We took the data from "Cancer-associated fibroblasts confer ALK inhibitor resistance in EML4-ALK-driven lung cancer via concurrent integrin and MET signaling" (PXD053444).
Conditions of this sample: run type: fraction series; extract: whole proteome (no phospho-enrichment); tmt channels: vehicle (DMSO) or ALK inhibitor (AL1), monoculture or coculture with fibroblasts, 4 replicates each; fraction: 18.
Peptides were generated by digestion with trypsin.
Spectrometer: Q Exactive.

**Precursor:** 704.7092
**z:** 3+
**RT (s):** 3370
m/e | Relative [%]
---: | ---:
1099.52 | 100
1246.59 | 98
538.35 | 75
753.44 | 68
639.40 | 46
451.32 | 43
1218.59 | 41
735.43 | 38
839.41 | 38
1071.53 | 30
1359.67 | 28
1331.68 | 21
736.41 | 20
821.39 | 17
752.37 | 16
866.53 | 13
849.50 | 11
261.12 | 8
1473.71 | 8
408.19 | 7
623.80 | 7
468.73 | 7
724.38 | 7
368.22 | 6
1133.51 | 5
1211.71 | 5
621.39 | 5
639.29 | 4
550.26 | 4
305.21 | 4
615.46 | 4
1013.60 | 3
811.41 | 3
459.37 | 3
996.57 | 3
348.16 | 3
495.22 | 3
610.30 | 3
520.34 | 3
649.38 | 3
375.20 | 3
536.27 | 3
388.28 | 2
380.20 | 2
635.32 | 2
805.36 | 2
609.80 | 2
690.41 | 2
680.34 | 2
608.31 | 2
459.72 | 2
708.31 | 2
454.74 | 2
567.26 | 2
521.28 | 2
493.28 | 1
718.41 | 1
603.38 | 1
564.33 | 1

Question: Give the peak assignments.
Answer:
y1	451.32
y2	538.35
y3	639.40
y4	753.44
y5	866.53
y6	1013.60
b5	639.29
b6	752.37
b7	839.41
b8++	468.73
b9	1099.52
b9++	550.26
b10	1246.59
b10++	623.80
b11	1359.67
b11++	680.34
b12	1473.71
y2-H2O	520.34
y3-H2O	621.39
y4-H2O	735.43
y4-NH3	736.41
y4-H2O++	368.22
y5-NH3	849.50
y6-NH3	996.57
b7-H2O	821.39
b8-H2O++	459.72
a6	724.38
a7	811.41
a9	1071.53
a10	1218.59
a11	1331.68
internal PY	261.12
internal SPY	348.16
internal FIN	375.20
internal PYF	408.19
internal SPYF	495.22
internal PYFI	521.28
internal PYFIN	635.32
tag ion	305.21

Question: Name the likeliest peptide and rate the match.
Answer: FDRGYISPYFINTSK[+304.2071]
Probability correct: 99%

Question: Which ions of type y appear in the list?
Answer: y1, y2, y3, y4, y5 and y6.

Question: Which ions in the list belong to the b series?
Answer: b5, b6, b7, b8, b9, b10, b11 and b12.

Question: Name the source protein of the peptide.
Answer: 60 kDa heat shock protein, mitochondrial (HSPD1, P10809), residues 219 to 233.

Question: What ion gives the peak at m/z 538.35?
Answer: At m/z 538.35 the ion is y2, which denotes the last 2 residues (SK), charge 1+.